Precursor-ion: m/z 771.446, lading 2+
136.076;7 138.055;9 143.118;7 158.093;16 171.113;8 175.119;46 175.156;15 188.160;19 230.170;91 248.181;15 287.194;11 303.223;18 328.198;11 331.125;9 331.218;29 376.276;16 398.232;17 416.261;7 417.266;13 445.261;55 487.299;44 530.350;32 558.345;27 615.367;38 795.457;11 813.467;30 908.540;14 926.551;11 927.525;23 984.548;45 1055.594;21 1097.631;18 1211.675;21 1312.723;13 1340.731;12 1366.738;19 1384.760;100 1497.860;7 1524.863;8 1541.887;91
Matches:
  [TMT6plex]-TNLGPTLEAAGLR | 0.99
Modified residues: a TMT 6/10/11-plex tag on the N-terminus | Formula: C64[13C]4H117N18[15N]O21 | Calculated monoisotopic mass: 1540.8776 Da | Bond coverage: 9 of 12 | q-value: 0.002 | Order not shown by the fragments: P5-T6, A10-L12
Fragment matches: {"143.12": "internal LG-CO", "158.09": "y1-NH3+", "171.11": "internal LG", "175.12": "y1+", "230.17": "cleaved tag", "303.22": "a1+", "328.20": "y3-NH3+", "331.22": "b1+", "416.26": "y4+", "417.27": "a2+", "445.26": "b2+", "487.30": "y5+", "530.35": "a3+", "558.35": "b3+", "615.37": "b4+", "795.46": "b6-H2O+", "813.47": "b6+", "908.54": "b7-H2O+", "926.55": "b7+", "927.53": "y9+", "984.55": "y10+", "1055.59": "b8+", "1097.63": "y11+", "1211.68": "y12+", "1541.89": "prec+"}

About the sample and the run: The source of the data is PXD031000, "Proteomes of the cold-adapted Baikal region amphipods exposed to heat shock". The study compares the proteome response to acute heat shock in three amphipod species, two cold-adapted endemics and one widespread Holarctic species. Animals acclimated at 6 °C were exposed to 24.6 °C or kept at 6 °C for 24 h, with additional pre-exposure controls and a pooled reference, multiplexed by TMT 10-plex labelling. Sample conditions: organism: Eulimnogammarus verrucosus; material: whole body; mixed conditions: heat shock (24.6 °C, 24 h), control 6 °C before and after exposition, pooled reference. The digesting enzyme was trypsin. Instrument of acquisition: Q Exactive. Note that fragments of known charge are reported as if singly charged.